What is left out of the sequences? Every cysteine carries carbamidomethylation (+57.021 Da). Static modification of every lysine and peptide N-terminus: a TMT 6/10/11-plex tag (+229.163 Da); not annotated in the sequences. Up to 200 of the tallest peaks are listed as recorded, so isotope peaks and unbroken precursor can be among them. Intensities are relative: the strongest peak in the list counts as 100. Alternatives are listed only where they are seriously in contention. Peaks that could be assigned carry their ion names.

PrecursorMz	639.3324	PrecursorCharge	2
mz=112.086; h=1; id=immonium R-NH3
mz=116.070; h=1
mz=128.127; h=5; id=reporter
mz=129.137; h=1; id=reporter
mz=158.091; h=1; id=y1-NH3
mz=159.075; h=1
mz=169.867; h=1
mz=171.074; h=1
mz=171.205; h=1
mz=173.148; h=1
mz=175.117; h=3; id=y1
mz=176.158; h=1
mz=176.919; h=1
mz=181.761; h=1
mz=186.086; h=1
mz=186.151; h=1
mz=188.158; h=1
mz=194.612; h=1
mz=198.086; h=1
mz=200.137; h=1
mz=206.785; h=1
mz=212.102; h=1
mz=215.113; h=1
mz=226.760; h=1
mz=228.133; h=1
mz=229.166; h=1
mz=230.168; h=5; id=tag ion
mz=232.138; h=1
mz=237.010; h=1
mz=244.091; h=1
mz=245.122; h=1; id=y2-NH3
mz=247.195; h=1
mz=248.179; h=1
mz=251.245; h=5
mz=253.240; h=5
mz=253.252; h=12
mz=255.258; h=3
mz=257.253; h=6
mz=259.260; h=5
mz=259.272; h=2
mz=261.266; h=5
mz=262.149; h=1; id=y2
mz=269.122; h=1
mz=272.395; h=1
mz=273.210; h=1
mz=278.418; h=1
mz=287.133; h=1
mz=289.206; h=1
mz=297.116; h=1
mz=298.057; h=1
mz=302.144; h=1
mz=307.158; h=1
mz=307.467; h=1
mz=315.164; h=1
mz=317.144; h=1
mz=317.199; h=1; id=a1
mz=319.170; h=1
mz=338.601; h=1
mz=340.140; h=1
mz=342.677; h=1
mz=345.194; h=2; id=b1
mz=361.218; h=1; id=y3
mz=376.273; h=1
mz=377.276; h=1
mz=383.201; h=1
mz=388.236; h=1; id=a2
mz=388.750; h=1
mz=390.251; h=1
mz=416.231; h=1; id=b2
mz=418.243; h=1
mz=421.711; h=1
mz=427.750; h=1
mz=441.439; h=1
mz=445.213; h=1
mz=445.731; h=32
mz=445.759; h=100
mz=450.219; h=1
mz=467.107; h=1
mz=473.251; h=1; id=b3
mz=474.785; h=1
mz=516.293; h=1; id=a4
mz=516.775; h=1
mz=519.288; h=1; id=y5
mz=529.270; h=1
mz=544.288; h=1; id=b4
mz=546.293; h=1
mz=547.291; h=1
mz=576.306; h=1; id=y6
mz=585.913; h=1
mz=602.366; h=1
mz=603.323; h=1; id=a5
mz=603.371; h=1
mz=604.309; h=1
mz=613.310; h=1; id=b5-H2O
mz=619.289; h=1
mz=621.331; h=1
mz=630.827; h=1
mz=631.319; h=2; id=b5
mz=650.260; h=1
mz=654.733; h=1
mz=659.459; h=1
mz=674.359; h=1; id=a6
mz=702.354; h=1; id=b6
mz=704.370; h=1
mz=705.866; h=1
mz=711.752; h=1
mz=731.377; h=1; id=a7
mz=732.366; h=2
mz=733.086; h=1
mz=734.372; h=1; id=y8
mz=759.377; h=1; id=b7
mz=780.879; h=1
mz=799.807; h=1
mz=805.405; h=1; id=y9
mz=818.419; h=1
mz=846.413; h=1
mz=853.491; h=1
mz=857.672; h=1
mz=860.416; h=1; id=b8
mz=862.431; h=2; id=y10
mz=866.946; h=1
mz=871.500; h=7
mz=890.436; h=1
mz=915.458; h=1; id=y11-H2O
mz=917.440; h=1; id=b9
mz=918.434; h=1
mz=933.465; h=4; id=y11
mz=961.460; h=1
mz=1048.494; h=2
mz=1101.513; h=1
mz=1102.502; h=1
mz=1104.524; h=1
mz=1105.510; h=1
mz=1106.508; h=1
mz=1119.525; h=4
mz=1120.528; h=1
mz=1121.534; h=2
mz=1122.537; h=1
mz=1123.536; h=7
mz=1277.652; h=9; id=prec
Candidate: DAGASAGTGVSR
Match probability: 0.90
Mass error: -5.6 ppm | Intensity explained: 17% | From protein: Dynein heavy chain, axonemal (MGAL_10B018576, A0A8B6FGA8) | Position in protein: 4137-4148 | Organism: Mytilus galloprovincialis | Neutral mass: 1276.650 Da | Residues whose order the peaks leave open: none

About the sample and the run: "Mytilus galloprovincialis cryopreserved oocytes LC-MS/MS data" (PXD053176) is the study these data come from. Taxonomy: Mytilus galloprovincialis. Sample details: material: oocytes; multiplexed conditions: seawater control, DMSO 1.5 M, ethylene glycol 1.5 M, each cryoprotectant with flash freezing or monitored slow freezing; fraction: 1. Enzyme: trypsin. Data were collected on LTQ Orbitrap Elite.